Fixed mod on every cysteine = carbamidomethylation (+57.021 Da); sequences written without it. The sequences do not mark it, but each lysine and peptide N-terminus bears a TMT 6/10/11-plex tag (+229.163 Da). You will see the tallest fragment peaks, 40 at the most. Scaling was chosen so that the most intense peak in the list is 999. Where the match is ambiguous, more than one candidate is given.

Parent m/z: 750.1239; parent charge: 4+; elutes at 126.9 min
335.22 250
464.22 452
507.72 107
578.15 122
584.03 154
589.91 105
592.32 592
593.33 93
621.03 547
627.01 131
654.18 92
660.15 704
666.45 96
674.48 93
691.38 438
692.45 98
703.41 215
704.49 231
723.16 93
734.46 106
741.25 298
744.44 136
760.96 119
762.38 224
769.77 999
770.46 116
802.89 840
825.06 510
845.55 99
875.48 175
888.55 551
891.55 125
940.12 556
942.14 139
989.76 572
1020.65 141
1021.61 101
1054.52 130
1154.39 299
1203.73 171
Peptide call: KM(+15.99)ESDLTQLQTEVEEAVQECR [0.99]
Elemental formula: C118[13C]8H211N31[15N]2O46S2 | Error: -5.7 ppm | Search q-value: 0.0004 | Protein match: Myosin-6 (Myh6, Q02566) | Taxon: Mus musculus | Neutral mass: 2996.466 Da
Peaks accounted for: {"y2": 335.22, "y3": 464.22, "b6(2+)": 589.91, "y4": 592.32, "y4 iso1": 593.33, "y11-H2O(2+)": 666.45, "y5": 691.38, "y5 iso1": 692.45, "b8(2+)": 704.49, "b2": 734.46, "y6-H2O": 744.44, "b9(2+)": 760.96, "y6": 762.38, "b10(2+)": 825.06, "b3-H2O": 845.55, "b11(2+)": 875.48, "y7": 891.55, "b12(2+)": 940.12, "b13(2+)": 989.76, "y8": 1020.65, "y8 iso1": 1021.61, "b14(2+)": 1054.52, "b16(2+)": 1154.39, "b17(2+)": 1203.73}

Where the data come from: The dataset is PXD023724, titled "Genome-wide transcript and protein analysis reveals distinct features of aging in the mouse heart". Organism: Mus musculus. Whole hearts lysed in SDS buffer, reduced/alkylated, methanol/chloroform precipitated, Lys-C/trypsin digested, TMT 10-plex labelled, basic reversed-phase fractionated into 24 fractions, LC-MS/MS on Orbitrap Fusion. Conditions of this sample: strain: Diversity Outbred; material: heart; mixed in run: 10 mice of ages 6, 12 and 18 months, both sexes. Protease: trypsin. Data were collected with CID fragmentation on Orbitrap Fusion. MS2 resolution: low (0.5 m/z tolerance).